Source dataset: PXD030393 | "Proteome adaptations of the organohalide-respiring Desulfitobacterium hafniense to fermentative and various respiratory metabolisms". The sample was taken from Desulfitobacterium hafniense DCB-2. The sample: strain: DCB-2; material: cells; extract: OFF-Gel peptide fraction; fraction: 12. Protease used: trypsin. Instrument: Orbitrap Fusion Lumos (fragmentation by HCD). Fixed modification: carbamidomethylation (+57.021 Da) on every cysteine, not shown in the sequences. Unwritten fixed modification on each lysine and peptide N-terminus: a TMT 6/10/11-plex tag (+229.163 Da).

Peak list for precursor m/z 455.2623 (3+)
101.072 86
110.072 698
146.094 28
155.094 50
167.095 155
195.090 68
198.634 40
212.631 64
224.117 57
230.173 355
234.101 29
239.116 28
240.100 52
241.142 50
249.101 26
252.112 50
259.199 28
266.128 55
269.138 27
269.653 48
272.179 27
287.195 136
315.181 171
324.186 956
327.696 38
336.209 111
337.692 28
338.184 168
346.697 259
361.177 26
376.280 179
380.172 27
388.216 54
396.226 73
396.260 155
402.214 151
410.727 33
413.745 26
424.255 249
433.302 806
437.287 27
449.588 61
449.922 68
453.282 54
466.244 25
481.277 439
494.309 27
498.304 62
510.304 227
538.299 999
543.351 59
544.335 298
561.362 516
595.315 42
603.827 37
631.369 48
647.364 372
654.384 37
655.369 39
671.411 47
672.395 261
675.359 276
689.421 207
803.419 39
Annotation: Imm-Q = 101.072, Imm-H = 110.072, internal HG-CO = 167.095, internal HG = 195.090, b2++ = 212.631, tag ion = 230.173, b3++ = 241.142, internal HGG = 252.112, a1 = 259.199, internal HQ = 266.128, b4++ = 269.653, b1 = 287.195, b5++ = 338.184, y1 = 376.280, internal GGHQ = 380.172, a2 = 396.260, b6++ = 402.214, y5++ = 413.745, b2 = 424.255, y2 = 433.302, p-NH3+++ = 449.588, p-NH3+++ 13C = 449.922, a3 = 453.282, b7++ = 466.244, b3 = 481.277, a4 = 510.304, b4 = 538.299, y3-H2O = 543.351, y3-NH3 = 544.335, y3 = 561.362, a5 = 647.364, y4-H2O = 671.411, y4-NH3 = 672.395, b5 = 675.359, y4 = 689.421, b6 = 803.419
Hits:
* GHGGHQQGK: 99%
Calculated monoisotopic mass: 1362.7522 Da; Mass error: +9.4 ppm; Explained intensity: 76%; Cleavages seen: 8 of 8; Source protein: Precorrin-3B C17-methyltransferase (Dhaf_1300, B8G238); Protein positions: 4-12; Precursor neutral mass: 1362.765 Da